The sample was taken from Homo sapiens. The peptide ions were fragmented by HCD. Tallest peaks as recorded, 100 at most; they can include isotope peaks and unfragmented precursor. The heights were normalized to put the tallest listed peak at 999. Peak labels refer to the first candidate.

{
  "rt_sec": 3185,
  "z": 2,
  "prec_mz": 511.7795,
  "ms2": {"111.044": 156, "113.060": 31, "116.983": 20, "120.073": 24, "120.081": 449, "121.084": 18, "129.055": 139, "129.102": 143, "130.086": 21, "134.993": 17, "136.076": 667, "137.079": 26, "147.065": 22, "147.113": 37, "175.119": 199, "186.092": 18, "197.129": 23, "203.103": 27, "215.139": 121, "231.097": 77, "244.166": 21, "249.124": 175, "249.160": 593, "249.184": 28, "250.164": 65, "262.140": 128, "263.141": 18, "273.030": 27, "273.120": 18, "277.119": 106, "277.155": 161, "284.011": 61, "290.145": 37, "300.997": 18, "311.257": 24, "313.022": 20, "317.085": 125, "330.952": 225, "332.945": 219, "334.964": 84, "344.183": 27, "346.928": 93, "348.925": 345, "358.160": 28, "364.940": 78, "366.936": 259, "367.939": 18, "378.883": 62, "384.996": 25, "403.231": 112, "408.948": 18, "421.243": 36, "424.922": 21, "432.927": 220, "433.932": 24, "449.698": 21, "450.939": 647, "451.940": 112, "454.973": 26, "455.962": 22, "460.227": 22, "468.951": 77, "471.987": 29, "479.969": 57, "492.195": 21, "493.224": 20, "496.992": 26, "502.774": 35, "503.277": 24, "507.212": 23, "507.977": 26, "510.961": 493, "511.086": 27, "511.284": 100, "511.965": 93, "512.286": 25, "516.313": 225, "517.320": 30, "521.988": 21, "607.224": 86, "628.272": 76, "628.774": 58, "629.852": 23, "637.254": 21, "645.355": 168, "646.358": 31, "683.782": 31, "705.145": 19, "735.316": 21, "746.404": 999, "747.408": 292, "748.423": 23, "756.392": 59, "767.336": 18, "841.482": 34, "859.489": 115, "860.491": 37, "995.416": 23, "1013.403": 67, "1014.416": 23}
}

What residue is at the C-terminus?
R (arginine).

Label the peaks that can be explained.
136.076 [Y immonium] | 137.079 [Y immonium M+1] | 175.119 [y1] | 249.160 [a2] | 250.164 [a2 M+1] | 273.120 [y2-NH3] | 277.155 [b2] | 290.145 [y2] | 344.183 [int(LTE)] | 403.231 [y3] | 421.243 [y7-H2O^2] | 502.774 [parent-H2O^2] | 503.277 [parent-H2O^2 M+1] | 516.313 [y4] | 517.320 [y4 M+1] | 645.355 [y5] | 646.358 [y5 M+1] | 746.404 [y6] | 747.408 [y6 M+1] | 841.482 [y7-H2O] | 859.489 [y7] | 860.491 [y7 M+1]

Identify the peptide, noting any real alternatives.
YLTELIDR
Confidence in the match: confident, 99%

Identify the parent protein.
Serine/threonine-protein kinase 24 (STK24, Q9Y6E0), residues 295 to 302; it is shared, with other genes numbering 1.